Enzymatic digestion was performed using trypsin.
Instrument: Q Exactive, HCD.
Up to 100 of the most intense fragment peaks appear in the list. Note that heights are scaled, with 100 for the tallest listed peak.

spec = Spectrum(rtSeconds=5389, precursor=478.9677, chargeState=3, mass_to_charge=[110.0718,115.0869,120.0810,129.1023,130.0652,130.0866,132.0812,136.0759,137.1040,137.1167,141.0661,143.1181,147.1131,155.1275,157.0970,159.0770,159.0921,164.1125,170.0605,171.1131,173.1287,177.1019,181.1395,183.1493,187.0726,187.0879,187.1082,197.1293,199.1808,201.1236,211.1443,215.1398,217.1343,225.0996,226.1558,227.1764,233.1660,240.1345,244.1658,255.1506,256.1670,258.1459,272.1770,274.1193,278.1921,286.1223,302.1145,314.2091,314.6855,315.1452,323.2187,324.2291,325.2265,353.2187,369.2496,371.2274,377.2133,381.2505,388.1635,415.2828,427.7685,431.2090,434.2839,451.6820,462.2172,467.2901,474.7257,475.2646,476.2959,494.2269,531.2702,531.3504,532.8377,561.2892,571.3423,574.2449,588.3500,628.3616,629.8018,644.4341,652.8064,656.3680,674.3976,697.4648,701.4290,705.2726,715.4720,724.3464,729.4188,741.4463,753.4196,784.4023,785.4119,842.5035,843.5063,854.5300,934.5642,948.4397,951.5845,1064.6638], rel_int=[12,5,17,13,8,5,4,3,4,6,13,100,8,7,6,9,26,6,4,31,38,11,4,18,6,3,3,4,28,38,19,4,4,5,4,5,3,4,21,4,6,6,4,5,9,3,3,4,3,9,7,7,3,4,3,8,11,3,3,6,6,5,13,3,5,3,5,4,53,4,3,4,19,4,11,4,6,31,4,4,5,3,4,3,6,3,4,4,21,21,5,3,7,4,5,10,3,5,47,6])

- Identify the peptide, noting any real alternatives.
  #1 AVSILPLLGHGVPR[+6.0201], probability 0.99

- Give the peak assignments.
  {"110.07": "immonium H", "129.10": "GV-CO internal", "143.12": "a2", "157.10": "GV internal", "164.11": "y1-NH3", "171.11": "b2", "173.13": "SI-CO internal", "181.14": "y1", "183.15": "LP-CO internal", "187.11": "VS internal", "197.13": "VP internal", "199.18": "IL-CO internal", "201.12": "SI internal", "211.14": "LP internal", "227.18": "IL internal", "240.13": "b3-H2O", "258.15": "b3", "278.19": "y2", "314.21": "SIL internal", "314.69": "y6++", "324.23": "ILP internal", "353.22": "b4-H2O", "371.23": "b4", "381.25": "PLLG internal", "427.77": "y8++", "434.28": "y4", "476.30": "y9++", "532.84": "y10++", "571.34": "y5", "628.36": "y6", "741.45": "y7", "854.53": "y8", "934.56": "y9-NH3", "951.58": "y9", "1064.66": "y10"}

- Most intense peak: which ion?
  The peak at m/z 143.1181 is assigned to a2, which represents the first 2 residues (AV), charge 1+, minus CO.

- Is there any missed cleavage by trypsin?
  There are none.

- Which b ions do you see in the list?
  b2, b3 and b4.

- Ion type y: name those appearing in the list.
  y1, y2, y4, y5, y6, y7, y8, y9 and y10.